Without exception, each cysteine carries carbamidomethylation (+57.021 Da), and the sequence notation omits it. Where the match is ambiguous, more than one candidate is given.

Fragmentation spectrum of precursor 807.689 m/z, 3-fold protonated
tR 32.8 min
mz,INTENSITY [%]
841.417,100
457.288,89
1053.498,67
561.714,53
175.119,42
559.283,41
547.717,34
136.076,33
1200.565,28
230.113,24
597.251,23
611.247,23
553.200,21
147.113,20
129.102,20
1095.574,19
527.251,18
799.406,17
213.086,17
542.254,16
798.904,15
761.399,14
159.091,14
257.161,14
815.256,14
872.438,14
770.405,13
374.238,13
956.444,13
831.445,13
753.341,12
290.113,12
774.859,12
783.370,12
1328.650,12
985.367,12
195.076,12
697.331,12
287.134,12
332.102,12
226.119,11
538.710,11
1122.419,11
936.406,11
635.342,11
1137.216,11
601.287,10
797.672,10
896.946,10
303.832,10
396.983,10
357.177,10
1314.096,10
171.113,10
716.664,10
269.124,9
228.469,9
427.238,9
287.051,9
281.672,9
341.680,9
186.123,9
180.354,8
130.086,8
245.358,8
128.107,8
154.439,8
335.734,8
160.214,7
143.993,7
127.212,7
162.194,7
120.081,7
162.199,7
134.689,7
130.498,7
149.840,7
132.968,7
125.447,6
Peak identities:
  175.119 y1 +R
  559.283 y5
  841.417 y8 +GPQ
  956.444 y9 +D
  1053.498 y10 +P
  527.251 y10²⁺
  1200.565 y11 +F
  872.438 y16²⁺
  332.102 b3 +CGN
  815.256 b7
  985.367 b9 +LG
  1122.419 b10 +H
  561.714 b10²⁺
  611.247 b11²⁺ +V
  287.134 y2-NH3
  542.254 y5-NH3
  553.200 b10-NH3²⁺
  120.081 imm F
Possible identities: {"CGNCDAHLGHVFPDGPQPTGER": 0.99}
PTMs: only the fixed ones
Calculated mass: 2420.0386 Da
Bond coverage: 11 of 21
Organism: Escherichia coli
Measured neutral mass: 2420.045 Da
Residues the ladder does not order: C1-N3, C4-A6, L8-G9, G15-Q17, P18-E21

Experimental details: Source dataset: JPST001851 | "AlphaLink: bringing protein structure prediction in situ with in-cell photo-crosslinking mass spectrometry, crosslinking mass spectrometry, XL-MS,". organism=Escherichia coli. Protease: trypsin. Measured on Orbitrap Fusion Lumos.